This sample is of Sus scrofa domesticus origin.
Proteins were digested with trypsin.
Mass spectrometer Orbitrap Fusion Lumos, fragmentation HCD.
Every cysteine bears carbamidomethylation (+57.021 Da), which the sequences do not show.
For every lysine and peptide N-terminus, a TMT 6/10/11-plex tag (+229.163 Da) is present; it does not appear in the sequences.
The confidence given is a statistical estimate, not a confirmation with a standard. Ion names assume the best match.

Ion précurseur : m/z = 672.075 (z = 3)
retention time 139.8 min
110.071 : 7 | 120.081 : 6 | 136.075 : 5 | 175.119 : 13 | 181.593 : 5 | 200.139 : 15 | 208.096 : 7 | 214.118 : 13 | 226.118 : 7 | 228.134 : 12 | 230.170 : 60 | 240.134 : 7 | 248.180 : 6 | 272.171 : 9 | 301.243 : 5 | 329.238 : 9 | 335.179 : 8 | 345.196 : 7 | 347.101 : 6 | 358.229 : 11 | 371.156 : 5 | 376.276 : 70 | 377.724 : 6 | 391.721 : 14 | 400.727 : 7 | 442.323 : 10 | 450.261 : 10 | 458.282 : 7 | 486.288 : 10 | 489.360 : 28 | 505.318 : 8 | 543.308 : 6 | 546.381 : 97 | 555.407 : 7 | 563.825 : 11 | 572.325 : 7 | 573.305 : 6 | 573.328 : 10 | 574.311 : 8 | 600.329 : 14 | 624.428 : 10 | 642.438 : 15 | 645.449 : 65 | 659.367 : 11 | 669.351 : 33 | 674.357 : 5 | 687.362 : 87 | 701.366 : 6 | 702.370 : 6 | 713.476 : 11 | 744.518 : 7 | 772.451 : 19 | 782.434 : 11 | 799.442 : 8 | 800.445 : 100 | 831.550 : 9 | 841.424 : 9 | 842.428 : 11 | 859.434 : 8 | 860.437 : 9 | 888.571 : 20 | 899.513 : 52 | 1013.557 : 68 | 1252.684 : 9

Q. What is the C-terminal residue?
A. Lysine, symbol K.

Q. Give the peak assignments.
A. 376.276 = y1; 489.360 = y2; 546.381 = y3; 645.449 = y4; 744.518 = y5; 831.550 = y6; 888.571 = y7; 358.229 = b1; 486.288 = b2; 543.308 = b3; 600.329 = b4; 687.362 = b5; 800.445 = b6; 899.513 = b7; 1013.557 = b8; 669.351 = b5-H2O; 782.434 = b6-H2O; 1252.684 = b11-H2O; 659.367 = a5; 772.451 = a6; 200.139 = int. NI-CO; 214.118 = int. VN; 228.134 = int. NI; 230.170 = cleaved tag

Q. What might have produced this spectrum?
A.
1. QQGGSIVNIGSVVGLK (very high)
Probable second peptide in the scan: DLDQASLAAVSQQLAPR [z=3] - 175.119 = y1; 272.171 = y2; 458.282 = b2; 573.305 = b3; 701.366 = b4; 799.442 = y7; 859.434 = b6